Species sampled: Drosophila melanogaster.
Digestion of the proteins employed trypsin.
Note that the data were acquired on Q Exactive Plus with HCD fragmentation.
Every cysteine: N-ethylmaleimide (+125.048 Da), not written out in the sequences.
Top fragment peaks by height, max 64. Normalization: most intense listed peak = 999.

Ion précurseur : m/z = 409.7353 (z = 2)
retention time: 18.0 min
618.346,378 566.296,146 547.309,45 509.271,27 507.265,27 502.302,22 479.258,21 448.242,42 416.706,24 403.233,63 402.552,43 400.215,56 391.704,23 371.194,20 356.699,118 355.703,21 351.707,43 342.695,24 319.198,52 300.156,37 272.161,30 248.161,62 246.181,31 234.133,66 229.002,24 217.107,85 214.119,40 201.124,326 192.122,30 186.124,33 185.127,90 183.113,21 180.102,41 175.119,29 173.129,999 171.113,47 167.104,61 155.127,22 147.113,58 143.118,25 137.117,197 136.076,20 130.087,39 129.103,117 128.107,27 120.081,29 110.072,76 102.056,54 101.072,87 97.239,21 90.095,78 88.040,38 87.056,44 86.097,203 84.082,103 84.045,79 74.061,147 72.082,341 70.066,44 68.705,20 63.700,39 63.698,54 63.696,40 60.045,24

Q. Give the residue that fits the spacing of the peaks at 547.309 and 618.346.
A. The residue matching the gap of 71.037 is alanine (A), residue mass 71.037.

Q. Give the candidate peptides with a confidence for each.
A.
1. TVAVEATK, 0.99

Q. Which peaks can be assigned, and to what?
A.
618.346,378 [y6] 566.296,146 [?] 547.309,45 [y5] 509.271,27 [?] 507.265,27 [?] 502.302,22 [?] 479.258,21 [?] 448.242,42 [y4] 416.706,24 [?] 403.233,63 [?] 402.552,43 [?] 400.215,56 [?] 391.704,23 [?] 371.194,20 [int. AVEA] 356.699,118 [?] 355.703,21 [?] 351.707,43 [?] 342.695,24 [?] 319.198,52 [y3] 300.156,37 [int. AVE] 272.161,30 [b3] 248.161,62 [y2] 246.181,31 [?] 234.133,66 [?] 229.002,24 [?] 217.107,85 [?] 214.119,40 [?] 201.124,326 [b2] 192.122,30 [?] 186.124,33 [?] 185.127,90 [?] 183.113,21 [b2-H2O] 180.102,41 [?] 175.119,29 [?] 173.129,999 [a2] 171.113,47 [int. VA] 167.104,61 [?] 155.127,22 [?] 147.113,58 [y1] 143.118,25 [int. VA-CO] 137.117,197 [?] 136.076,20 [?] 130.087,39 [y1-NH3] 129.103,117 [y1-H2O] 128.107,27 [?] 120.081,29 [?] 110.072,76 [?] 102.056,54 [immonium E] 101.072,87 [?] 97.239,21 [?] 90.095,78 [?] 88.040,38 [?] 87.056,44 [?] 86.097,203 [?] 84.082,103 [immonium K-NH3] 84.045,79 [immonium E-H2O] 74.061,147 [a1] 72.082,341 [immonium V] 70.066,44 [?] 68.705,20 [?] 63.700,39 [?] 63.698,54 [?] 63.696,40 [?] 60.045,24 [?]

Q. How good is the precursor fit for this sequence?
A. Error in ppm: +1.8 (calculated m/z 409.7345).